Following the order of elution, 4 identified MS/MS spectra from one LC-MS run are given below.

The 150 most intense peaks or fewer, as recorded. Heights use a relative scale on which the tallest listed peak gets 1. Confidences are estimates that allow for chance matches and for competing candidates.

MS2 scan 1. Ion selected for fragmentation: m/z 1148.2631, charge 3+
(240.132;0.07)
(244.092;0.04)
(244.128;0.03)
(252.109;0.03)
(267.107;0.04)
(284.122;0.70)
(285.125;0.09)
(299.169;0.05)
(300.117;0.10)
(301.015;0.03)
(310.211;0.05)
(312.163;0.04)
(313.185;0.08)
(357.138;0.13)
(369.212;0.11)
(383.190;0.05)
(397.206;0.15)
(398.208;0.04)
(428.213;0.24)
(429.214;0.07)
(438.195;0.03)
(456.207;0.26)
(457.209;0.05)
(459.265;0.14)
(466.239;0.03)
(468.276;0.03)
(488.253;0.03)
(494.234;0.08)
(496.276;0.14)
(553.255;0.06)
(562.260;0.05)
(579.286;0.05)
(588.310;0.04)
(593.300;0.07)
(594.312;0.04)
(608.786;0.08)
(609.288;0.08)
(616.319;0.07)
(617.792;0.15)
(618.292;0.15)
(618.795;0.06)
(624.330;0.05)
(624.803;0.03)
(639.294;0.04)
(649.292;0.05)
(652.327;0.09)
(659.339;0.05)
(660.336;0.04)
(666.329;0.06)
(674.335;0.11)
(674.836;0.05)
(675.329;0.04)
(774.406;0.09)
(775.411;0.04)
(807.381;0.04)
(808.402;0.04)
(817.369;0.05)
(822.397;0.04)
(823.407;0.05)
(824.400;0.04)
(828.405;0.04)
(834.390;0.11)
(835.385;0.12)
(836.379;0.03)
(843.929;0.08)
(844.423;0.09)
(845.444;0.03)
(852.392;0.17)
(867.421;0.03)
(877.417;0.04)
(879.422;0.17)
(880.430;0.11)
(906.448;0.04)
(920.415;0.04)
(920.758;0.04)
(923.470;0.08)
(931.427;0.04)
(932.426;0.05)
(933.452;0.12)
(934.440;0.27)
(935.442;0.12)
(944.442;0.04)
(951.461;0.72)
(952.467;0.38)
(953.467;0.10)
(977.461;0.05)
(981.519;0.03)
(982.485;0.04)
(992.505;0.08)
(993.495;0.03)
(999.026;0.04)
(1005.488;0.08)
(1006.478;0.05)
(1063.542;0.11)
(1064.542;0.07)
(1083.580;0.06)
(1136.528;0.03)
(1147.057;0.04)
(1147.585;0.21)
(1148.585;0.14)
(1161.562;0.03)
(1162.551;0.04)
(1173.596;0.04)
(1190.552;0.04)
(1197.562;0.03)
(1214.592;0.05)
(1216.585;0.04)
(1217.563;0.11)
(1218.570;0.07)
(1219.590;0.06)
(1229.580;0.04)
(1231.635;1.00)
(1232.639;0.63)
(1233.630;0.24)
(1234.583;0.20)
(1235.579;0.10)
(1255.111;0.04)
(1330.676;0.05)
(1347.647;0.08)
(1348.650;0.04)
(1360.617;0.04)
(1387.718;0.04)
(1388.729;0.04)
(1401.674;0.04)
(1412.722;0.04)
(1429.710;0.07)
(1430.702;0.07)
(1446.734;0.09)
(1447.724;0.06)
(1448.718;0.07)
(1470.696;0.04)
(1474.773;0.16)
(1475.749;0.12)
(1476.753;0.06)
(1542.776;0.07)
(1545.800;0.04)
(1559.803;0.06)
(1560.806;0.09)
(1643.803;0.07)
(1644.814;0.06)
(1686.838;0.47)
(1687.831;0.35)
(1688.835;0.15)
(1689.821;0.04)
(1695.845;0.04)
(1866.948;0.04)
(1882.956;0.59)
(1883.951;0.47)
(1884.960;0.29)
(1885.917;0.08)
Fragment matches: y(5) at 459.265, y(6) +E at 588.310, y(7) +A at 659.339, y(8) +Y at 822.397, y(9) +G at 879.422, y(10) +L at 992.505, y(11) +A at 1063.542, y(13) +PA at 1231.635, y(13)(2+) at 616.319, y(14) +V at 1330.676, y(15) +G at 1387.718, y(16) +S at 1474.773, y(18) +PD at 1686.838, y(18)(2+) at 843.929, y(20) +PV at 1882.956, y(28)(2+) at 1388.729, b(3) +QLA at 313.185, b(5) +HE at 579.286, b(6) +S at 666.329, b(7) +W at 852.392, b(8) +V at 951.461, b(11) +PAD at 1234.583, b(11)(2+) at 617.792, b(12) +I at 1347.647, b(12)(2+) at 674.335, b(13) +V at 1446.734, b(14) +I at 1559.803, y(10)-NH3(2+) at 488.253, y(13)-NH3 at 1214.592, b(5)-NH3 at 562.260, b(6)-NH3 at 649.292, b(7)-H2O at 834.390, b(7)-NH3 at 835.385, b(8)-H2O at 933.452, b(8)-NH3 at 934.440, b(11)-H2O at 1216.585, b(11)-NH3 at 1217.563, b(11)-H2O(2+) at 608.786, b(13)-NH3 at 1429.710, b(14)-NH3 at 1542.776, a(7) at 824.400, a(8) at 923.470, internal PAA at 240.132, internal EGG at 244.092, internal SGV at 244.128, internal HE at 267.107, internal PAD at 284.122, internal PDS at 300.117, internal VIP at 310.211, internal PDSG at 357.138, internal VPAD at 383.190, internal PADI at 397.206, internal PDSGV at 456.207, internal PADIV at 496.276, internal PVPDSG at 553.255, internal PAD+i at 285.125, internal PADI+i at 398.208, internal PDSGV+i at 457.209, b(11)-H2O(2+)+i at 609.288, b(11)(2+)+i at 618.292, b(11)(2+)+2i at 618.795, y(7)+i at 660.336, b(12)(2+)+i at 674.836, y(8)+i at 823.407, y(9)+i at 880.430, b(8)-NH3+i at 935.442, b(8)+i at 952.467, b(8)+2i at 953.467, y(11)+i at 1064.542, b(11)-NH3+i at 1218.570, y(13)+i at 1232.639, b(11)+i at 1235.579, b(12)+i at 1348.650, b(13)-NH3+i at 1430.702, b(14)+i at 1560.806, y(18)+i at 1687.831, y(18)+2i at 1688.835, y(20)+i at 1883.951, y(20)+2i at 1884.960
Proposed sequence: QLAHESWVPADIVIPVPDSGVPAALGYAEGGGIR isolated at M+1 (prob. 99%)
Cleavages seen: 21 of 33 | Observed mass: 3441.767 Da (M+1 peak)

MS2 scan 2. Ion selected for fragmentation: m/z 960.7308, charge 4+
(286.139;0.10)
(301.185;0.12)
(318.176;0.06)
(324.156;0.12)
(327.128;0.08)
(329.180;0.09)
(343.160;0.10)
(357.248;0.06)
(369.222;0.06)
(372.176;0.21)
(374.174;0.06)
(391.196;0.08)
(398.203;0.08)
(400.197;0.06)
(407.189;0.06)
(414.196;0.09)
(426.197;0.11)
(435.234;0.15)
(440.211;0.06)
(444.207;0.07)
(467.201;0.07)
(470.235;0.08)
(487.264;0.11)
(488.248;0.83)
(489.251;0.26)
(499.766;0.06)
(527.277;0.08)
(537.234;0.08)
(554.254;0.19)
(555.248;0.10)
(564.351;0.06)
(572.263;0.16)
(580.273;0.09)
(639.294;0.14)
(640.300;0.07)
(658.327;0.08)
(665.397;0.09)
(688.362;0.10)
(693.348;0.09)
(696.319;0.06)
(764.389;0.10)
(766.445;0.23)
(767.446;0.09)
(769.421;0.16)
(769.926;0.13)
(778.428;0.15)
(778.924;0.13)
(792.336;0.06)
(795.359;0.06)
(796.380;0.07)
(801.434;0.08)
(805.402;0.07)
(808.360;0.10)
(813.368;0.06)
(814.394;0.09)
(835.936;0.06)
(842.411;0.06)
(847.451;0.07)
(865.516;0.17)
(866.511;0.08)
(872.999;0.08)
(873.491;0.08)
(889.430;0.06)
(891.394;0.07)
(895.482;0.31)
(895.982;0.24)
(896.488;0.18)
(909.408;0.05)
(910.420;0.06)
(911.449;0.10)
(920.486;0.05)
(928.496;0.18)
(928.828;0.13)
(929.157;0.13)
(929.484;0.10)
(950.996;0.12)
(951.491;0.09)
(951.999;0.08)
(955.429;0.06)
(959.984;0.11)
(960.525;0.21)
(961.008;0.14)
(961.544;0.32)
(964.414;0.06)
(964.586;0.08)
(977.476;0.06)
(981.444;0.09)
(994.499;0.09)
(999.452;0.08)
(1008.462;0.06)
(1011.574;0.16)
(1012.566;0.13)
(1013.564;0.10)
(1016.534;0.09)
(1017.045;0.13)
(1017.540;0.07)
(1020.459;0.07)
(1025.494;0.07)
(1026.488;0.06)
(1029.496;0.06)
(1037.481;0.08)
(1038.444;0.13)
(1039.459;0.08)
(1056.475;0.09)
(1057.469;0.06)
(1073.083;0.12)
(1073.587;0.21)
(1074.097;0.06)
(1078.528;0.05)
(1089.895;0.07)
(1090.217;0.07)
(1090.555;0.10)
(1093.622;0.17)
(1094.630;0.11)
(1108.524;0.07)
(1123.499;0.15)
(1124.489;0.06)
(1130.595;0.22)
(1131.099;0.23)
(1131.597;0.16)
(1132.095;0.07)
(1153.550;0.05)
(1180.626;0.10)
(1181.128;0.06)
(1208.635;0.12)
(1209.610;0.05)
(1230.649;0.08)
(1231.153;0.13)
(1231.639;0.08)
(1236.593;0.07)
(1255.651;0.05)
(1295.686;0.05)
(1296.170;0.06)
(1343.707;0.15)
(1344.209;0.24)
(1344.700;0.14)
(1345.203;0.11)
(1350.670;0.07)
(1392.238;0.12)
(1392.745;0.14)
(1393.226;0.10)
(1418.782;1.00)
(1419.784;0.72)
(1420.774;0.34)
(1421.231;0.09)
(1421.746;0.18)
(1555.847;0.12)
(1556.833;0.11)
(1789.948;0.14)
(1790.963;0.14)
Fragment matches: y(4) at 564.351, y(5) +T at 665.397, y(6) +T at 766.445, y(7) +V at 865.516, y(8) +V at 964.586, y(9) +E at 1093.622, y(10) +D at 1208.635, y(12) +PL at 1418.782, y(13) +H at 1555.847, y(13)(2+) at 778.428, y(15) +PH at 1789.948, y(15)(2+) at 895.482, y(17)(2+) +IE at 1016.534, y(18)(2+) +L at 1073.083, y(19)(2+) +D at 1130.595, y(21)(2+) +TV at 1230.649, y(23)(2+) +PE at 1343.707, y(24)(2+) +P at 1392.238, y(24)(3+) at 928.496, y(29)(3+) at 1089.895, b(4) at 329.180, b(5) +D at 444.207, b(6) +Q at 572.263, b(9) +PGS at 813.368, b(10) +W at 999.452, b(11) +G at 1056.475, y(13)-H2O(2+) at 769.421, y(16)-H2O(2+) at 950.996, b(5)-H2O at 426.197, b(6)-H2O at 554.254, b(6)-NH3 at 555.248, b(9)-H2O at 795.359, b(10)-H2O at 981.444, b(11)-H2O at 1038.444, a(4) at 301.185, internal GLD at 286.139, internal PPE at 324.156, internal PHH at 372.176, internal GLDQ at 414.196, internal PPETVD at 639.294, internal PPETVD+i at 640.300, y(6)+i at 767.446, y(13)-H2O(2+)+i at 769.926, y(13)(2+)+i at 778.924, y(15)(2+)+i at 895.982, y(15)(2+)+2i at 896.488, y(24)(3+)+i at 928.828, y(24)(3+)+2i at 929.157, y(24)(3+)+3i at 929.484, y(16)-H2O(2+)+i at 951.491, y(16)-H2O(2+)+2i at 951.999, y(17)(2+)+i at 1017.045, y(17)(2+)+2i at 1017.540, y(18)(2+)+i at 1073.587, y(18)(2+)+2i at 1074.097, y(9)+i at 1094.630, y(19)(2+)+i at 1131.099, y(19)(2+)+2i at 1131.597, y(19)(2+)+3i at 1132.095, y(21)(2+)+i at 1231.153, y(23)(2+)+i at 1344.209, y(23)(2+)+2i at 1344.700, y(23)(2+)+3i at 1345.203, y(24)(2+)+i at 1392.745, y(12)+i at 1419.784, y(15)+i at 1790.963
Proposed sequence: GTGLDQPGSWGPPETVDLIEPHHPLDEVVTTLLYR isolated at M+1 (prob. 99%)
Cleavages seen: 21 of 34 | Observed mass: 3838.894 Da (M+1 peak)

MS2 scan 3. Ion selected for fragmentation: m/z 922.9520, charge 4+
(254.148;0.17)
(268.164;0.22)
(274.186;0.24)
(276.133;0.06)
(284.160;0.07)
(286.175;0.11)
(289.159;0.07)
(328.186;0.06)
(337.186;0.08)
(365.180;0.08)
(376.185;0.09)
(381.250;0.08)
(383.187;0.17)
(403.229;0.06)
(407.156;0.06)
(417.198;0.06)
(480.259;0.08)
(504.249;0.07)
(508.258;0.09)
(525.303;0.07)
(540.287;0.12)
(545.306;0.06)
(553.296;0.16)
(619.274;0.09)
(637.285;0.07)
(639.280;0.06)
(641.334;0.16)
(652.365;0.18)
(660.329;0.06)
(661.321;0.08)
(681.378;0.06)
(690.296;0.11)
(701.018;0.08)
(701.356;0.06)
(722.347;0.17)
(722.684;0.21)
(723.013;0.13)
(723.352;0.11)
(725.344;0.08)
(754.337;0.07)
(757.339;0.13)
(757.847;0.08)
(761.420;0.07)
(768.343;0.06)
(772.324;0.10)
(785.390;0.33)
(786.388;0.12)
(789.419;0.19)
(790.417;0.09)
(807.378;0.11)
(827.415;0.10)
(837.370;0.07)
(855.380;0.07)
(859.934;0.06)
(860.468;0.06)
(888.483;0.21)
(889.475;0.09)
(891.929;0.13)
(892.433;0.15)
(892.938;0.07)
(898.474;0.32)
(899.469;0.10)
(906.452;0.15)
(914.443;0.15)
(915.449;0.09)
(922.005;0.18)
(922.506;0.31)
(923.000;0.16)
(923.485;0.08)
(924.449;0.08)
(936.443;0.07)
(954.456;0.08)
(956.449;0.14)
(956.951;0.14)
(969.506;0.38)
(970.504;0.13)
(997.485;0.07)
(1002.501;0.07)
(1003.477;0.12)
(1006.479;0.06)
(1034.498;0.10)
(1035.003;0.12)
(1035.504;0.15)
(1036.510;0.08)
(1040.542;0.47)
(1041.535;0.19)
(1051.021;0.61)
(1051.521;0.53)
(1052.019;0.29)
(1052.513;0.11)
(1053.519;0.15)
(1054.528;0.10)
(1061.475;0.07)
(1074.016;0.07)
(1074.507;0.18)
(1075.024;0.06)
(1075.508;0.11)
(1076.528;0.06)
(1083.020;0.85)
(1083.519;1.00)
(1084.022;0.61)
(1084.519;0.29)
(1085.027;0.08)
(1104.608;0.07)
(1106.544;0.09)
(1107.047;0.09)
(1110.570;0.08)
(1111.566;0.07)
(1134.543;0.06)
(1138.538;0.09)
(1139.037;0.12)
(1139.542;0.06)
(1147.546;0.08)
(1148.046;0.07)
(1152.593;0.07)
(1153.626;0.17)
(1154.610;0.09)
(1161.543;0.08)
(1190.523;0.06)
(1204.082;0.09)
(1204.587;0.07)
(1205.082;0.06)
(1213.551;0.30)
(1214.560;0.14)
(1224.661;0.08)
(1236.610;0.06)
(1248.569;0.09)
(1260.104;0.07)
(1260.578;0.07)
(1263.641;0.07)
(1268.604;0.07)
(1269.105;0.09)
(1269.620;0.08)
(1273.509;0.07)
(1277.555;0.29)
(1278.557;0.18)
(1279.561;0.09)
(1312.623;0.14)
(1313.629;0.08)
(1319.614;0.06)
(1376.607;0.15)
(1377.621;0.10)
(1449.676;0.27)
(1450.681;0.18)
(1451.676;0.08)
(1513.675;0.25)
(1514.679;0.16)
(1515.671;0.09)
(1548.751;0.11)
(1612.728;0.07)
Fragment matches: y(2) +VR at 274.186, y(3) +E at 403.229, y(4) +H at 540.287, y(5) +T at 641.334, y(6) +W at 827.415, y(7) +S at 914.443, y(8) +M(ox) at 1061.475, y(9) +E at 1190.523, y(10) +S at 1277.555, y(10)(2+) at 639.280, y(11) +V at 1376.607, y(12) +H at 1513.675, y(12)(2+) at 757.339, y(15)(2+) +GLV at 891.929, y(16)(2+) +E at 956.449, y(18)(2+) +GV at 1034.498, y(19)(2+) +P at 1083.020, y(19)(3+) at 722.347, y(20)(2+) +E at 1147.546, y(21)(2+) +L at 1204.082, y(22)(2+) +E at 1268.604, b(3) +VVS at 286.175, b(9) at 906.452, b(10) +F at 1053.519, b(11) +V at 1152.593, y(8)-CH4SO at 997.485, y(10)-CH4SO at 1213.551, y(11)-CH4SO at 1312.623, y(12)-CH4SO at 1449.676, y(12)-CH4SO(2+) at 725.344, y(13)-CH4SO at 1548.751, y(15)-CH4SO(2+) at 859.934, y(16)-CH4SO(2+) at 924.449, y(18)-CH4SO(2+) at 1002.501, y(19)-CH4SO(2+) at 1051.021, y(19)-H2O(2+) at 1074.016, y(19)-NH3(2+) at 1074.507, y(20)-H2O(2+) at 1138.538, y(22)-CH4SO(2+) at 1236.610, y(22)-NH3(2+) at 1260.104, b(3)-H2O at 268.164, b(4)-H2O at 381.250, internal PGV at 254.148, internal GAF at 276.133, internal FVE at 376.185, internal EPGV at 383.187, internal DYGA at 407.156, internal SLTD at 417.198, internal PGVEGL at 553.296, y(19)(3+)+i at 722.684, y(19)(3+)+2i at 723.013, y(19)(3+)+3i at 723.352, y(12)(2+)+i at 757.847, y(15)(2+)+i at 892.433, y(15)(2+)+2i at 892.938, y(7)+i at 915.449, y(16)(2+)+i at 956.951, y(18)(2+)+i at 1035.003, y(18)(2+)+2i at 1035.504, y(19)-CH4SO(2+)+i at 1051.521, y(19)-CH4SO(2+)+2i at 1052.019, y(19)-CH4SO(2+)+3i at 1052.513, b(10)+i at 1054.528, y(19)(2+)+i at 1083.519, y(19)(2+)+2i at 1084.022, y(19)(2+)+3i at 1084.519, y(20)-H2O(2+)+i at 1139.037, y(20)-H2O(2+)+2i at 1139.542, y(20)(2+)+i at 1148.046, y(21)(2+)+i at 1204.587, y(21)(2+)+2i at 1205.082, y(10)-CH4SO+i at 1214.560, y(22)(2+)+i at 1269.105, y(10)+i at 1278.557, y(10)+2i at 1279.561, y(11)-CH4SO+i at 1313.629, y(11)+i at 1377.621, y(12)-CH4SO+i at 1450.681, y(12)-CH4SO+2i at 1451.676, y(12)+i at 1514.679, y(12)+2i at 1515.671
Proposed sequence: VVSLTDYGAFVELEPGVEGLVHVSEM(ox)SWTHEVR isolated at M+1 (prob. 99%)
Cleavages seen: 21 of 32 | Observed mass: 3687.779 Da (M+1 peak)

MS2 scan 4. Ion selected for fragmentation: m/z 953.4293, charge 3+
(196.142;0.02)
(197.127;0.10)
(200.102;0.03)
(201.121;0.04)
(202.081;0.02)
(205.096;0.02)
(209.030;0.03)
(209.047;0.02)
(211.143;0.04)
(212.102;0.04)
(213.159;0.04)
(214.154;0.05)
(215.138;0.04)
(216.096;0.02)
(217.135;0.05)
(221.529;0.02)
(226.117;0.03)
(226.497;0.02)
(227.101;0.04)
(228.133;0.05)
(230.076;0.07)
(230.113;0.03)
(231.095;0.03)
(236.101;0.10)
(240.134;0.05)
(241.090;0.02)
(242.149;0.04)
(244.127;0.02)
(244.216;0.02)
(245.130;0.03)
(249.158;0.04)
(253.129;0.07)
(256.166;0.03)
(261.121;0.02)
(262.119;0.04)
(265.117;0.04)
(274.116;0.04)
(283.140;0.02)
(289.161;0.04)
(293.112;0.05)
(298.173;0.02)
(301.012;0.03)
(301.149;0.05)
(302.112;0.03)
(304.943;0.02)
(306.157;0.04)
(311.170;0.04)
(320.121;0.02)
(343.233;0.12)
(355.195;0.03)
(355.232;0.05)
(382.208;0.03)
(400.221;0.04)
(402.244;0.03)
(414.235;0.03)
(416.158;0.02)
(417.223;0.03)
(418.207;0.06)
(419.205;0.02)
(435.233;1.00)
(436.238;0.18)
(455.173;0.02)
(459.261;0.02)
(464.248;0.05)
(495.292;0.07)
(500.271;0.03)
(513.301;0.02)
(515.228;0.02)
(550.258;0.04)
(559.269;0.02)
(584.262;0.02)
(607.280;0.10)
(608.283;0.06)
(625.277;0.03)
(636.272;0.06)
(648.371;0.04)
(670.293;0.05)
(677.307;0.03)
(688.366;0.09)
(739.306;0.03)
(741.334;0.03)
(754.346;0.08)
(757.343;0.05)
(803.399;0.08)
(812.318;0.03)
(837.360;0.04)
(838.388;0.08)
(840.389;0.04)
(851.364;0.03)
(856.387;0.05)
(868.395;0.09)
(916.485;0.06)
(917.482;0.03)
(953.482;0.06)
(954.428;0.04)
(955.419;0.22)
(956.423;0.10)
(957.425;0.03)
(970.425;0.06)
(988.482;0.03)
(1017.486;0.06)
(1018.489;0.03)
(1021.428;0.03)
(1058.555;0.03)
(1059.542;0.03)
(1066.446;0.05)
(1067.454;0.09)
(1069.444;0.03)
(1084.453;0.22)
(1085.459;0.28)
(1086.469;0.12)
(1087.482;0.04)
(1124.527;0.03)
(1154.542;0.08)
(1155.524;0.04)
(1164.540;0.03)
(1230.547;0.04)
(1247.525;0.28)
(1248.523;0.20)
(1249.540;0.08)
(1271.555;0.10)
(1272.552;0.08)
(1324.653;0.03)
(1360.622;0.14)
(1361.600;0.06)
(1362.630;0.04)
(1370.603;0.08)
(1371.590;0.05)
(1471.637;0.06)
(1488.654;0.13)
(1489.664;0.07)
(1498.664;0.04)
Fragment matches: y(3) +PYR at 435.233, y(4) +D at 550.258, y(5) +G at 607.280, y(6) +F at 754.346, y(7) +N at 868.395, y(8) +S at 955.419, y(9) +E at 1084.453, y(10) +Y at 1247.525, y(11) +I at 1360.622, y(12) +Q at 1488.654, b(5) at 670.293, b(7) +SV at 856.387, b(8) +N at 970.425, b(9) +D at 1085.459, b(10)(2+) +W at 636.272, b(11) +V at 1370.603, b(12) +Q at 1498.664, y(3)-H2O at 417.223, y(3)-NH3 at 418.207, y(7)-NH3 at 851.364, y(9)-H2O at 1066.446, y(12)-NH3 at 1471.637, y(22)-NH3(2+) at 1371.590, b(3)-H2O at 306.157, b(6)-H2O at 739.306, b(7)-H2O at 838.388, b(9)-H2O at 1067.454, internal SN at 202.081, internal FG at 205.096, internal QI-CO at 214.154, internal SQ at 216.096, internal VQ at 228.133, internal ND at 230.076, internal QI at 242.149, internal PY at 261.121, internal NF at 262.119, internal YE-CO at 265.117, internal DW-CO at 274.116, internal SVN-H2O at 283.140, internal YE at 293.112, internal SVN at 301.149, internal DW at 302.112, internal FGD at 320.121, y(3)+i at 436.238, y(5)+i at 608.283, y(8)+i at 956.423, y(8)+2i at 957.425, b(9)+i at 1086.469, b(9)+2i at 1087.482, y(10)+i at 1248.523, y(12)+i at 1489.664
Proposed sequence: VHSQW(diox)SVNDWVQIYESNFGDPYR (prob. 85%) or something unlisted (prob. 15%)
Cleavages seen: 15 of 22 | Observed mass: 2857.266 Da

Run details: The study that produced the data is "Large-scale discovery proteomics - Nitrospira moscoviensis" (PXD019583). The sample was obtained from Nitrospira moscoviensis. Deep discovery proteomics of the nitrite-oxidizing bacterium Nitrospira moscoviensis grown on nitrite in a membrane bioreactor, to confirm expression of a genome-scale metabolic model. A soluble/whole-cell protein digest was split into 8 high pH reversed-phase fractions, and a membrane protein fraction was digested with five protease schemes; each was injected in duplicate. Digestion enzyme: trypsin. Instrument: Q Exactive.